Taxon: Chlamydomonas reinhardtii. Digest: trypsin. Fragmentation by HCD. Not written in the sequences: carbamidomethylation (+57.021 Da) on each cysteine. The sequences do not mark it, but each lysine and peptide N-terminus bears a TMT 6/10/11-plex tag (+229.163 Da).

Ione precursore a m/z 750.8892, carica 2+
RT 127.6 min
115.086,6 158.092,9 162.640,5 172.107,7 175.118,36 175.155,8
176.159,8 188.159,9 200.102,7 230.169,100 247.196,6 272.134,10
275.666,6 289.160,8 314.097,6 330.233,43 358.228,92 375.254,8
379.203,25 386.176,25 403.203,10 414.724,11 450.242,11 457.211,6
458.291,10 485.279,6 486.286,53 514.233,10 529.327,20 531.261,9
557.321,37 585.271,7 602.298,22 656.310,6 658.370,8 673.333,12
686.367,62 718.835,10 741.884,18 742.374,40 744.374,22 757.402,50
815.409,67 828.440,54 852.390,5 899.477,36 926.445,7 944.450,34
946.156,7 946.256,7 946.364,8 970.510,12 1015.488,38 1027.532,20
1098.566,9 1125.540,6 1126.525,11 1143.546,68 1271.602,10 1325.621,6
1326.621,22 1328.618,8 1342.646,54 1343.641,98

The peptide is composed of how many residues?
Number of residues: 15.

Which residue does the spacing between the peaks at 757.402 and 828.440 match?
They sit 71.038 apart, and that matches alanine (A) (residue mass 71.037).

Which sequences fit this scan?
QQAEAAAAGAGGGGR (99%)

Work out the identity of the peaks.
175.118 (y1+), 289.160 (y3+), 403.203 (y5+), 531.261 (y7+), 602.298 (y8+), 673.333 (y9+), 744.374 (y10+), 815.409 (y11+), 944.450 (y12+), 1015.488 (y13+), 1143.546 (y14+), 358.228 (b1+), 486.286 (b2+), 557.321 (b3+), 686.367 (b4+), 757.402 (b5+), 828.440 (b6+), 899.477 (b7+), 970.510 (b8+), 1027.532 (b9+), 1098.566 (b10+), 158.092 (y1-NH3+), 272.134 (y3-NH3+), 386.176 (y5-NH3+), 457.211 (y6-NH3+), 514.233 (y7-NH3+), 585.271 (y8-NH3+), 656.310 (y9-NH3+), 926.445 (y12-H2O+), 1125.540 (y14-H2O+), 1126.525 (y14-NH3+), 330.233 (a1+), 458.291 (a2+), 529.327 (a3+), 658.370 (a4+), 741.884 (precursor-H2O++), 742.374 (precursor-NH3++), 172.107 (QA-CO internal), 200.102 (QA internal), 230.169 (tag ion)

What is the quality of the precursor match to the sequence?
theoretical_mz=750.8895; error=-0.3 ppm.

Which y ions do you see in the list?
y1, y3, y5, y7, y8, y9, y10, y11, y12, y13 and y14.

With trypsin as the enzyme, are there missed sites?
No missed cleavages.